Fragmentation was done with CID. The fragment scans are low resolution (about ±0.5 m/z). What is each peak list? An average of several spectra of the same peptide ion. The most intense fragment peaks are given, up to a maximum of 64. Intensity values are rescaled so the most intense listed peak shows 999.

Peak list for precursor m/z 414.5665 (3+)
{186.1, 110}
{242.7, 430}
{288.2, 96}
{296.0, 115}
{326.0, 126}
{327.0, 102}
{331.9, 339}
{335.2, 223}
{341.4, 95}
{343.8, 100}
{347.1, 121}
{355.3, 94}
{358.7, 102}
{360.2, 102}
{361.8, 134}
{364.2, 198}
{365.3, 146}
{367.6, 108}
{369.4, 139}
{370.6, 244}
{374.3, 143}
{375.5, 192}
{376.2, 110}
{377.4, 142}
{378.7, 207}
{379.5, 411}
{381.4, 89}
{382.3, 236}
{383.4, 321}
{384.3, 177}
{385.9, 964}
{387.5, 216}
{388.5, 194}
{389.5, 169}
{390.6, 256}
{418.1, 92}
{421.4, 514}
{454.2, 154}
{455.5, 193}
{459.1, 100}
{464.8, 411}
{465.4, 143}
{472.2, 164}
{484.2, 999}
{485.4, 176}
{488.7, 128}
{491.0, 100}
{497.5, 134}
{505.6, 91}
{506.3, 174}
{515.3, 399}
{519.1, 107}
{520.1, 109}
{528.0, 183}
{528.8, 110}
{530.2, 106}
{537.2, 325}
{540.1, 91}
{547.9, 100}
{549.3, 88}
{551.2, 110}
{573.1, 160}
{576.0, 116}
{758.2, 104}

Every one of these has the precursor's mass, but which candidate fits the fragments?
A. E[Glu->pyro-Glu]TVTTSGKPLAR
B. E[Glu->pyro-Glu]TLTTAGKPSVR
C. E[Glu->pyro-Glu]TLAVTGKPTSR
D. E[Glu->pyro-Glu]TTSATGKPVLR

D fits best. b and y ion matches: 2 for A, 4 for B, 4 for C and 13 for D.

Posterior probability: 99%
Ions assigned: y4++ = 242.7; y2 = 288.2; y6++ = 335.2; b8++ = 379.5; y7++ = 385.9; y8++ = 421.4; b5-H2O = 454.2; y9++ = 464.8; b5 = 472.2; y4 = 484.2; y4 13C = 485.4; y10++ = 515.3